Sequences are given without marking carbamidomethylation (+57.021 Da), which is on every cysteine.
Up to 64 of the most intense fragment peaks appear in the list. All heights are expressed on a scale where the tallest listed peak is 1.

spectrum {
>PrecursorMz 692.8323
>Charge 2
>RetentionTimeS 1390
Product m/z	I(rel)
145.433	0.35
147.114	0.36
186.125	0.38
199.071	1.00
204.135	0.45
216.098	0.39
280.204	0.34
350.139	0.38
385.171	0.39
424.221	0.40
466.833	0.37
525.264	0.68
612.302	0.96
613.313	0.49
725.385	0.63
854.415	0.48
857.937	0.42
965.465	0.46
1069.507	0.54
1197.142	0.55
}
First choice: ESVSQEISTGYGK
Estimated confidence: 0.99
Other candidates: none
Modifications: none
Elemental formula: C58H93N15O24
Calculated monoisotopic mass: 1383.6518 Da
Precursor error: -1.3 ppm
Matched intensity: 71%
Peak annotations: 147.114 is y1; 186.125 is y2-H2O; 199.071 is b2-H2O; 204.135 is y2; 216.098 is int. SQ; 385.171 is b4-H2O; 424.221 is y4; 525.264 is y5; 612.302 is y6; 725.385 is y7; 854.415 is y8; 965.465 is y9-NH3; 1069.507 is y10

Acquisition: BioID proximity labelling in gametocytes, streptavidin enrichment of biotinylated proteins, then LC-MS/MS proteomics. Experimental condition: organism: Plasmodium falciparum. The peptides result from digestion with trypsin. Note that fragmentation was by HCD.